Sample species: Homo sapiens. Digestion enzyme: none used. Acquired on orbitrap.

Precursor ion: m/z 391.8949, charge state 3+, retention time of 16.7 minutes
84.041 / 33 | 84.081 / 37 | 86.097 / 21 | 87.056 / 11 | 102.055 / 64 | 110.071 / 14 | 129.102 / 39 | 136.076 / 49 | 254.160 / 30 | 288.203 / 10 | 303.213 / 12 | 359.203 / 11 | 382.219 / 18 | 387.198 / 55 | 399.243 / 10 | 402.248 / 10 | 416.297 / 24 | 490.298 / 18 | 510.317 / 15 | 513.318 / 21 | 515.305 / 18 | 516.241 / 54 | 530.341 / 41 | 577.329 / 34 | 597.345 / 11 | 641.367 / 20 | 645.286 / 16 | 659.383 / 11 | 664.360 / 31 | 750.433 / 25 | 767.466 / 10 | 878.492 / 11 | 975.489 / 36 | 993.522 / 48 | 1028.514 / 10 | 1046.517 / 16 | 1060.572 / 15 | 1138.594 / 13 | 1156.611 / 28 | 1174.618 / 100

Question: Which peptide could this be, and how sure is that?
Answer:
- RPQKSSTTRL, 99%

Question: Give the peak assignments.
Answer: 84.081 [imm. K-17], 577.329 [y5], 664.360 [y6], 254.160 [b2], 86.097 [imm. L/I], 382.219 [b3], 490.298 [y4], 510.317 [b4], 597.345 [b5], 288.203 [y2]

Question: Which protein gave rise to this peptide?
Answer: Protocadherin Fat 1 (FAT1, Q14517), residues 1332 to 1341.

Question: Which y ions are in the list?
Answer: y2, y4, y5 and y6.